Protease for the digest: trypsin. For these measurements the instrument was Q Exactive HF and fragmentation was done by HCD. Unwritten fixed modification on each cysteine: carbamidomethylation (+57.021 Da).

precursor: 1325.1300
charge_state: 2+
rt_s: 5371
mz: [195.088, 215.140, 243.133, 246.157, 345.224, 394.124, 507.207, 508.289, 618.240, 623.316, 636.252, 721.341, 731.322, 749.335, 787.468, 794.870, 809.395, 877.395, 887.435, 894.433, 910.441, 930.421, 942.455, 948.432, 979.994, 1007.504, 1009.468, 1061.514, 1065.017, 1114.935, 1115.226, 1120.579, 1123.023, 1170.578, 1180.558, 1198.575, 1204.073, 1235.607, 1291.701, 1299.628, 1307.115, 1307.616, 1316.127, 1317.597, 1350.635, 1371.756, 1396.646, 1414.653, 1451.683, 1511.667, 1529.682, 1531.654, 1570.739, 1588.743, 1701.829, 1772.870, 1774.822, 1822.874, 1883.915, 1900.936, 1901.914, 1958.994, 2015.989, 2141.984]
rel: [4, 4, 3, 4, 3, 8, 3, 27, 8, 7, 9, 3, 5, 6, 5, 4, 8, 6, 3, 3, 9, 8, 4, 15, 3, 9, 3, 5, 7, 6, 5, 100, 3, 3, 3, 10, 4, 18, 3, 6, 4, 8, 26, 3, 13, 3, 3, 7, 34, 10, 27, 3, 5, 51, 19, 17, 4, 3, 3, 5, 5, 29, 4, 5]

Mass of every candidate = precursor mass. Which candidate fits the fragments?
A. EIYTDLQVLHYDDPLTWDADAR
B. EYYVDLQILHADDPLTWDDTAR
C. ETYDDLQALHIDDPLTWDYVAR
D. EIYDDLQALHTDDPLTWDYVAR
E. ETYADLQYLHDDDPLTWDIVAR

D, i.e. EIYDDLQALHTDDPLTWDYVAR. Matched b and y ions by option: 3 for A, 1 for B, 13 for C, 29 for D and 2 for E.

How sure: very high
Interpreted peaks: y2 = 246.157 | y3 = 345.224 | y4 = 508.289 | y5 = 623.316 | y6 = 809.395 | y7 = 910.441 | y9 = 1120.579 | y10 = 1235.607 | y11 = 1350.635 | y12 = 1451.683 | y13 = 1588.743 | y13²⁺ = 794.870 | y14 = 1701.829 | y15 = 1772.870 | y16 = 1900.936 | y17²⁺ = 1007.504 | y18²⁺ = 1065.017 | y20²⁺ = 1204.073 | b2 = 243.133 | b5 = 636.252 | b6 = 749.335 | b7 = 877.395 | b8 = 948.432 | b9 = 1061.514 | b10 = 1198.575 | b11 = 1299.628 | b12 = 1414.653 | b13 = 1529.682 | b18 = 2141.984 | y13-H2O = 1570.739 | y16-NH3 = 1883.915 | y16-NH3²⁺ = 942.455 | b5-H2O = 618.240 | b6-H2O = 731.322 | b8-H2O = 930.421 | b10-H2O = 1180.558 | b12-H2O = 1396.646 | b13-H2O = 1511.667 | a2 = 215.140 | a6 = 721.341 | a10 = 1170.578 | precursor-H2O²⁺ = 1316.127 | internal YDD = 394.124 | internal IYDD = 507.207